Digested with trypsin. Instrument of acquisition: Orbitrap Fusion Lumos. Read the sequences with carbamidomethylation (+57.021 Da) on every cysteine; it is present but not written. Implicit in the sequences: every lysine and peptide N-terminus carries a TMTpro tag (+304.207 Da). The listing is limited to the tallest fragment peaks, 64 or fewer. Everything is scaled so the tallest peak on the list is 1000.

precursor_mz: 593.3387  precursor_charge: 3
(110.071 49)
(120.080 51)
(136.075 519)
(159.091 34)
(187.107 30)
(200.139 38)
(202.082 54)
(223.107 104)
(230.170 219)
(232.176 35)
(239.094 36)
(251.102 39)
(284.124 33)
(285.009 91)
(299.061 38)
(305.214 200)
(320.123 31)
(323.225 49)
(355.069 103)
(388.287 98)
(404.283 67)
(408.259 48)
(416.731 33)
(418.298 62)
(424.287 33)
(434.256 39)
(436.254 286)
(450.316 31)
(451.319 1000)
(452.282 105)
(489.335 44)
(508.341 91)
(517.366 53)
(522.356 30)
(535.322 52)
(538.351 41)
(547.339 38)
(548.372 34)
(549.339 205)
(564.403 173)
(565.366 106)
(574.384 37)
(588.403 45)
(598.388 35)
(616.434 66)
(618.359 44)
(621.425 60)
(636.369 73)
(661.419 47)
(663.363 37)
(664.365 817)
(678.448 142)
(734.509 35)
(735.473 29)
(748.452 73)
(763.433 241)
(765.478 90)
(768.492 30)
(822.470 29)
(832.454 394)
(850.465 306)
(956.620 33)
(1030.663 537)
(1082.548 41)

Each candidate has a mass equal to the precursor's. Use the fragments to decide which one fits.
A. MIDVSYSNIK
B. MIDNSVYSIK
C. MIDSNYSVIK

Option A. Matched b and y ions per candidate: 9 for A, 5 for B and 5 for C.

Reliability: secure
Explained peaks: 136.08 immonium Y, 187.11 VS internal, 202.08 SN internal, 223.11 SY-CO internal, 251.10 SY internal, 305.21 cleaved tag, 408.26 a1, 436.25 b1, 451.32 y1, 549.34 b2, 564.40 y2, 636.37 a3, 661.42 y3-NH3, 663.36 y9-NH3^2+, 664.37 b3, 678.45 y3, 748.45 y4-NH3, 763.43 b4, 765.48 y4, 822.47 a5, 832.45 b5-H2O, 850.47 b5, 1082.55 b7-H2O